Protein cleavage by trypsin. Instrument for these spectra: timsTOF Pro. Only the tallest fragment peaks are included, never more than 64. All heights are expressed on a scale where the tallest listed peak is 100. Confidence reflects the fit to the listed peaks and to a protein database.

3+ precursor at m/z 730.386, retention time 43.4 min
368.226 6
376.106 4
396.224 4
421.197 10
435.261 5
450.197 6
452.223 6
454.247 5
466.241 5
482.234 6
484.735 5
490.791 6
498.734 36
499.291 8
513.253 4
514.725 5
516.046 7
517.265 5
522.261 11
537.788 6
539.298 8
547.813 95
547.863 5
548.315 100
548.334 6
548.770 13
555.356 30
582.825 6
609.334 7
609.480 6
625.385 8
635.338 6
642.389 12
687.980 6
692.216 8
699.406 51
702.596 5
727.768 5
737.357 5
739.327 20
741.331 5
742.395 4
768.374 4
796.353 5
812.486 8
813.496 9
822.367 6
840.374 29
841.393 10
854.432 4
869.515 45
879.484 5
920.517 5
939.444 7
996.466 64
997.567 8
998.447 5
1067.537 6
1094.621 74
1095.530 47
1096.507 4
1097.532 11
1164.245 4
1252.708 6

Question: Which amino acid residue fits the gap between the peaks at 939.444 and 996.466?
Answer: The two peaks differ by 57.022; this matches glycine (G), residue mass 57.021.

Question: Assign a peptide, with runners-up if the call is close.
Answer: SHGLASGETVGVPQGLGSPGLIR - almost certain, 99%

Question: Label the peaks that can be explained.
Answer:
  435.261 y9^2
  466.241 b5
  498.734 b11^2
  499.291 y10^2
  539.298 y11-NH3^2
  547.813 y11^2
  548.315 y11^2+i
  555.356 y5
  642.389 y6
  699.406 y7
  737.357 b16-NH3^2
  739.327 b8
  812.486 y8
  822.367 b9-H2O
  840.374 b9
  869.515 y9
  939.444 b10
  996.466 b11
  997.567 y10
  1067.537 a12
  1094.621 y11
  1095.530 b12

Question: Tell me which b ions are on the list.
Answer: b5, b8, b9, b10, b11 and b12.

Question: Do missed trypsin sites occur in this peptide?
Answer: Zero.

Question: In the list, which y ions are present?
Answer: y5, y6, y7, y8, y9, y10 and y11.

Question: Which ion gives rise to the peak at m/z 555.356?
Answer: The peak at m/z 555.356 is y5: the last 5 residues (PGLIR), charge 1+.